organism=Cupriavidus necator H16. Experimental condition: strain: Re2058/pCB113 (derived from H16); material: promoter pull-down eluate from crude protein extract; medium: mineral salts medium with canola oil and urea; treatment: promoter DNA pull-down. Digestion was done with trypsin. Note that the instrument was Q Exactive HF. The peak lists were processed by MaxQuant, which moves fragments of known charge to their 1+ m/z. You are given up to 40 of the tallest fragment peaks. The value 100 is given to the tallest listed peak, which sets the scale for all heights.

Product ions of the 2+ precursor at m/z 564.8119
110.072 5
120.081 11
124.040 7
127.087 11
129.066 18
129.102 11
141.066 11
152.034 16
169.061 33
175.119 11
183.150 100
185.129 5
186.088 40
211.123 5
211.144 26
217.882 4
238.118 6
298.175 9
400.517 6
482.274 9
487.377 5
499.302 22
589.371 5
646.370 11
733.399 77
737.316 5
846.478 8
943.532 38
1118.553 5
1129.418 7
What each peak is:
| m/z | ion |
|---|---|
| 175.119 | y1 |
| 499.302 | y4 |
| 646.370 | y5 |
| 733.399 | y6 |
| 846.478 | y7 |
| 943.532 | y8 |
| 186.088 | b2 |
| 482.274 | y4-NH3 |
| 169.061 | b2-NH3 |
| 183.150 | PI-CO internal |
| 211.144 | PI internal |
| 298.175 | PIS internal |
| 120.081 | imm F |
Candidate sequences:
- GQPISFPLNR: 99%
Modifications: none | Molecular formula: C51H81N15O14 | Bonds covered: 6 of 9 | Protein: Peptidyl-prolyl cis-trans isomerase (H16_B2178, Q0JZ64) | Residues: 81-90 | Taxon: Cupriavidus necator | Neutral mass: 1127.609 Da | Residues whose order the peaks leave open: G1-Q2, P7-N9